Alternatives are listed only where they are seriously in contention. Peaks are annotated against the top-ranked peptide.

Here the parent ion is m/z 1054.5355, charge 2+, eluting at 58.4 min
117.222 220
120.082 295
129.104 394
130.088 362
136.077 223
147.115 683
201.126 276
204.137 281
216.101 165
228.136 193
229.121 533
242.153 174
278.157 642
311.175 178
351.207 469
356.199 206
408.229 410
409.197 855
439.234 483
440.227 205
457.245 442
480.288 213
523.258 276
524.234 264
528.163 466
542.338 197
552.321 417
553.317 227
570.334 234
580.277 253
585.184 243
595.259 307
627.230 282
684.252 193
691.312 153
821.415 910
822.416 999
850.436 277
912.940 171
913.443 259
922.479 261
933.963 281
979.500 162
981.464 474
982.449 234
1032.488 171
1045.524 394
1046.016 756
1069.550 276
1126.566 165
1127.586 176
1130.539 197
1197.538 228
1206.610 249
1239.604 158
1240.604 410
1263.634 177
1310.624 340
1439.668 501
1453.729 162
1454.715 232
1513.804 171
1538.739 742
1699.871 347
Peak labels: 129.104: y(1)-H2O, 130.088: y(1)-NH3, 147.115: y(1), 201.126: VE-CO internal, 216.101: NT internal, 228.136: IN internal, 229.121: VE internal, 242.153: b(3), 278.157: y(2), 356.199: b(4), 409.197: y(3), 439.234: b(5)-H2O, 457.245: b(5), 542.338: a(6), 552.321: b(6)-H2O, 570.334: b(6), 850.436: b(16)++, 933.963: y(16)++, 981.464: y(8), 1045.524: precursor-H2O++, 1046.016: precursor-NH3++, 1197.538: y(10), 1310.624: y(11), 1439.668: y(12), 1513.804: b(14), 1538.739: y(13), 1699.871: b(16)
Hits:
- AGINTIVELTDRTEADMMK (near certain)
Modified residues: none | Elemental formula: C87H150N24O32S2 | Backbone bonds with an ion: 12 of 18 | Species: Leuconostoc gelidum

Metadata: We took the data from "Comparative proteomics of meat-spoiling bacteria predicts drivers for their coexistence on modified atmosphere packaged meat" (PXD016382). The sample: material: bacterial cells; medium: meat simulation medium; time: exponential growth phase. Digestion: trypsin. Instrument = Q Exactive HF-X; fragmentation = HCD.